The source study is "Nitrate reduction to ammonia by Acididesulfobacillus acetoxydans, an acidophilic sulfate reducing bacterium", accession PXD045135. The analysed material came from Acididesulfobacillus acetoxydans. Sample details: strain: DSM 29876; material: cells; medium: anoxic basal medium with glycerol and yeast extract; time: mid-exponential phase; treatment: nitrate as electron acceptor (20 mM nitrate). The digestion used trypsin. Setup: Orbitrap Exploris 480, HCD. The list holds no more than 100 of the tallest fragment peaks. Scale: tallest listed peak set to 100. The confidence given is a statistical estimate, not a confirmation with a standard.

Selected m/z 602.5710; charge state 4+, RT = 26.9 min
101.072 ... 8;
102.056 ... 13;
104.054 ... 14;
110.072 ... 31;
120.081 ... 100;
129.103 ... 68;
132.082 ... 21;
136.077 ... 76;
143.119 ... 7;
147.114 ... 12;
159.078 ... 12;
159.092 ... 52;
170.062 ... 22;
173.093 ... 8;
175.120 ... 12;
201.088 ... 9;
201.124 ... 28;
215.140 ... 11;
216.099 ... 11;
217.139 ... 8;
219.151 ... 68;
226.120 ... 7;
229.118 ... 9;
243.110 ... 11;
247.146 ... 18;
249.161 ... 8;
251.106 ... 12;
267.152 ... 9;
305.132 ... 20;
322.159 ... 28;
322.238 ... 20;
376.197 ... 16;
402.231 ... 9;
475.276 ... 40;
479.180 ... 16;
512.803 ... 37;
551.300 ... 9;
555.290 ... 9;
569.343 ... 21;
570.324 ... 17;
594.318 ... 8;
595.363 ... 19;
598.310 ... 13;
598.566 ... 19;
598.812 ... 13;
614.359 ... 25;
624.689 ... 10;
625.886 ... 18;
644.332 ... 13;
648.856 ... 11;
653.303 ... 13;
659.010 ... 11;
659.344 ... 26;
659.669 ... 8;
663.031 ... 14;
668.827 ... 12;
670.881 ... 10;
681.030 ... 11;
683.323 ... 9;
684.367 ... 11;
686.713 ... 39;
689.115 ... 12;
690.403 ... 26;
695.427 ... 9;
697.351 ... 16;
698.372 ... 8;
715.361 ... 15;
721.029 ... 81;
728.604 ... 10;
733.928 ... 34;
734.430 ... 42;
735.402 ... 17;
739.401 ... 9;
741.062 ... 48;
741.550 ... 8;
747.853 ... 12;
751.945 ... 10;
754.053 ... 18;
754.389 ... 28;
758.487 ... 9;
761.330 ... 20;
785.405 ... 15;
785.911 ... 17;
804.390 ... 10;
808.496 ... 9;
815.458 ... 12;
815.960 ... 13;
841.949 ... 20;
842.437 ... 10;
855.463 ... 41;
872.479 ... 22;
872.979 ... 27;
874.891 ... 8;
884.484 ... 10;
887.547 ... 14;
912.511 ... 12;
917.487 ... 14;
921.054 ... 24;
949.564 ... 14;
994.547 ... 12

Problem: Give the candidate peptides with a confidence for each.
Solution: WYADKNYSELLHEDLKVRK, firm

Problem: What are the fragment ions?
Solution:
102.056 imm. E
110.072 imm. H
129.103 y1-H2O
136.077 imm. Y
147.114 y1
159.092 imm. W
322.159 a2
322.238 y5²⁺
512.803 y8²⁺
569.343 y9²⁺
598.310 p-NH3⁴⁺
598.566 p-NH3⁴⁺ M+1
598.812 p-NH3⁴⁺ M+2
624.689 y15³⁺
625.886 y10²⁺
663.031 y16³⁺
683.323 b11-H2O²⁺
686.713 y17³⁺
690.403 y11²⁺
733.928 y12²⁺
734.430 y12²⁺ M+1
741.062 y18³⁺
754.389 b18³⁺
758.487 y6
761.330 b6-NH3
815.458 y13²⁺
815.960 y13²⁺ M+1
872.479 y14²⁺
872.979 y14²⁺ M+1
887.547 y7